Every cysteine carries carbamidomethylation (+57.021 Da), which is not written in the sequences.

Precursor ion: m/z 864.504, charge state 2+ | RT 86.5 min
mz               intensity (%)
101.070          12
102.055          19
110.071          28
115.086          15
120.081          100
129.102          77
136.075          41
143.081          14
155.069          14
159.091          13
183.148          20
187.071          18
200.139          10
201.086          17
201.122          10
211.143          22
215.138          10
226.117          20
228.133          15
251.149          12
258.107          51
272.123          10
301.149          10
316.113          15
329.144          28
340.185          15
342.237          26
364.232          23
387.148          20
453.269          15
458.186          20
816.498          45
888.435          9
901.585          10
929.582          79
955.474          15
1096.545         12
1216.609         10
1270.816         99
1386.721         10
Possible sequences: {"AADAEPLEIILHLPLL": "90%"}
Matched intensity: 39%
Protein match: NHP2-like protein 1 (Snu13, Q9D0T1)
Protein's organism: Mus musculus
Residues the ladder does not order: P6-L13, P14-L16
Annotation: imm E 102.055 | imm H 110.071 | a2 115.086 | b2 143.081 | b3 258.107 | a4 301.149 | int. DAE 316.113 | b4 329.144 | int. EPL 340.185 | y3 342.237 | int. ILH 364.232 | int. ADAE 387.148 | int. PLEI 453.269 | b5 458.186 | y11 1270.816

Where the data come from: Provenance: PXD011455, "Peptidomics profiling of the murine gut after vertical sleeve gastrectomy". The sample was sourced from Mus musculus. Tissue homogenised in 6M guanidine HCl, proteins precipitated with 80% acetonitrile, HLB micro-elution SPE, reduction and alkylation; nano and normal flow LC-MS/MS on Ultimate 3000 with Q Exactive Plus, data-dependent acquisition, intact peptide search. Sample conditions: extract: 80% acetonitrile supernatant, HLB solid phase extraction, reduced and alkylated peptides. Keep in mind that nobody digested this sample with a protease before measuring it.